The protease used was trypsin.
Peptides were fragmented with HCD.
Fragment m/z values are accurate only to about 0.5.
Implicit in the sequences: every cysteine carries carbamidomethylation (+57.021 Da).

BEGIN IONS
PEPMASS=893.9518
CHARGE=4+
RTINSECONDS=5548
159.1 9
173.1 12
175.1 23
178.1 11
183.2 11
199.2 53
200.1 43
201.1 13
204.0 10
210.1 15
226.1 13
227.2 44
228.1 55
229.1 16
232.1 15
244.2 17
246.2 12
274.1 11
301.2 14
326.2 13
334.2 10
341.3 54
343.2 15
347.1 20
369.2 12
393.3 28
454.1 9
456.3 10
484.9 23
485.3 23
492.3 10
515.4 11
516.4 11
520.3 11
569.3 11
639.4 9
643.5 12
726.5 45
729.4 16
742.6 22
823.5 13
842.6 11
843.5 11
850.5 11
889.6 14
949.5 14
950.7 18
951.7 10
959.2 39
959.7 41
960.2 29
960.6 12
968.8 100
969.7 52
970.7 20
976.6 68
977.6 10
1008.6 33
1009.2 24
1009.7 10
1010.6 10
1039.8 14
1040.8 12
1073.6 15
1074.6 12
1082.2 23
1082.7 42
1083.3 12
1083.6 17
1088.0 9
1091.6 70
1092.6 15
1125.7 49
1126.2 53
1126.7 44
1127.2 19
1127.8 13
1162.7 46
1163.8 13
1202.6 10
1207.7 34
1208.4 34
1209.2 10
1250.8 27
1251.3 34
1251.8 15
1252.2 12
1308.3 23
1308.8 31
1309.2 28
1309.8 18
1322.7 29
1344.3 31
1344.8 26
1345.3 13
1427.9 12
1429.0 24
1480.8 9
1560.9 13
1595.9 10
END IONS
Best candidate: LLNLDGTCADSYSFVFARDPSGFAPEVQKIVR, 0.99
PTMs: only the fixed ones; Elemental formula: C160H246N42O49S; Monoisotopic mass: 3571.7770 Da; Explained intensity: 30%; Bonds covered: 17 of 31; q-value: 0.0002; Neutral mass: 3571.778 Da; Order taken from the database: L4-D5, G6-A9, S11-Y12, F16-D19, P20-F23, P25-E26, K29-I30
Fragment annotation:
175.1 → y1
199.2 → a2
227.2 → b2
274.1 → y2
341.3 → b3
484.9 → y8^2
515.4 → y4
569.3 → b5
643.5 → y5
742.6 → y6
889.6 → prec-H2O^4
959.2 → y17^2
968.8 → y8
969.7 → y8 isotope
1008.6 → y18^2
1039.8 → y9
1040.8 → y9 isotope
1073.6 → b10 or b19^2
1082.2 → y19^2
1125.7 → y20^2
1250.8 → y22^2
1308.3 → y23^2
1427.9 → y13